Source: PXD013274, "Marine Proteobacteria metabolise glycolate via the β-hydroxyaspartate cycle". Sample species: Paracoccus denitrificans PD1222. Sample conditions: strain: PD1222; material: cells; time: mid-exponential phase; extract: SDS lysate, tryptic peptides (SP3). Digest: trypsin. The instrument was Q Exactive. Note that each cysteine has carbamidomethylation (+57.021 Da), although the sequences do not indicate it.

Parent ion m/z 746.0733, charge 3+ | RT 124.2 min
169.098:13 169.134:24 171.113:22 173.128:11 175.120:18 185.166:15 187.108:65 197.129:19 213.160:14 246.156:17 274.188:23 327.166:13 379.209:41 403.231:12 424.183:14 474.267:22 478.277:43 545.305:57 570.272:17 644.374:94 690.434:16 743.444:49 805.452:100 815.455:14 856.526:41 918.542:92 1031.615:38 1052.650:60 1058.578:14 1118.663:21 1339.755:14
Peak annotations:
mz,ion
169.098,internal-PA
169.134,internal-VP-CO
175.120,y_1
185.166,internal-VL-CO
187.108,a_2
197.129,internal-VP
213.160,internal-VL
274.188,y_2
403.231,y_3
474.267,y_4
545.305,y_5
570.272,internal-PAMAAQ
644.374,y_6
743.444,y_7
856.526,y_8
1052.650,y_10
1339.755,y_13
Top hit: DVPAMAAQLGTEPVLVVAAEVR
Posterior probability: 90%
Chemical formula: C98H166N26O31S | Monoisotopic mass: 2235.1933 Da | Precursor error: +2.1 ppm | Share of listed intensity explained: 55% | Bonds covered: 10 of 21 | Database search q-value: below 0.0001 | From protein: SURF1-like protein (Pden_4316, A1BA36) | Residues: 152-173 | Organism: Paracoccus denitrificans | Order not shown by the fragments: D1-L9, G10-E12, P13-V14
Likely also present: LGSNSLIDLVVFGR (2+, m/z 745.42): b_2 171.113, y_3 379.209, y_4 478.277, y_6 690.434, y_8 918.542, y_10 1118.663